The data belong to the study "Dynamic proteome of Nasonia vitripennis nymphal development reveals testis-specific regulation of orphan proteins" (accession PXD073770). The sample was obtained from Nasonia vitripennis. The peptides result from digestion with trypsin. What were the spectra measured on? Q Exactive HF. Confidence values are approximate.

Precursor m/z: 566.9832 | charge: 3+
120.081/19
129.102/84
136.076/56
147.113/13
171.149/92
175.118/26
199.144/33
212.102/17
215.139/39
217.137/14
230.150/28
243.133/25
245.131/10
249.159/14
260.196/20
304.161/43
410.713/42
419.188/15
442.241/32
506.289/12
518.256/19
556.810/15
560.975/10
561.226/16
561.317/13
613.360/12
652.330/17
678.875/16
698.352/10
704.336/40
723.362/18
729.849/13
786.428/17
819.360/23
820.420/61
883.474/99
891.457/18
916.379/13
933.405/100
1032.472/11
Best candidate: QTIMITKPGGNGGLVGR (prob. 0.90)
Modified residues: none; Calculated mass: 1697.9247 Da; Intensity explained: 22%; Bonds covered: 7 of 16; Observed mass: 1697.928 Da
Annotation:
120.081/19 ?
129.102/84 ?
136.076/56 ?
147.113/13 ?
171.149/92 ?
175.118/26 y1
199.144/33 ?
212.102/17 b2-H2O
215.139/39 ?
217.137/14 ?
230.150/28 ?
243.133/25 ?
245.131/10 ?
249.159/14 ?
260.196/20 ?
304.161/43 ?
410.713/42 ?
419.188/15 ?
442.241/32 y10(2+)
506.289/12 y11(2+)
518.256/19 ?
556.810/15 y12(2+)
560.975/10 p-H2O(3+)
561.226/16 ?
561.317/13 ?
613.360/12 y13(2+)
652.330/17 ?
678.875/16 y14(2+)
698.352/10 ?
704.336/40 ?
723.362/18 ?
729.849/13 ?
786.428/17 y9
819.360/23 ?
820.420/61 ?
883.474/99 y10
891.457/18 ?
916.379/13 ?
933.405/100 ?
1032.472/11 ?
Probable second peptide in the scan: VVNDWVDER (2+, m/z 566.27): b2 199.144, y2 304.161, y3 419.188, y4 518.256, y5 704.336, y6 819.360, y7 933.405, y8 1032.472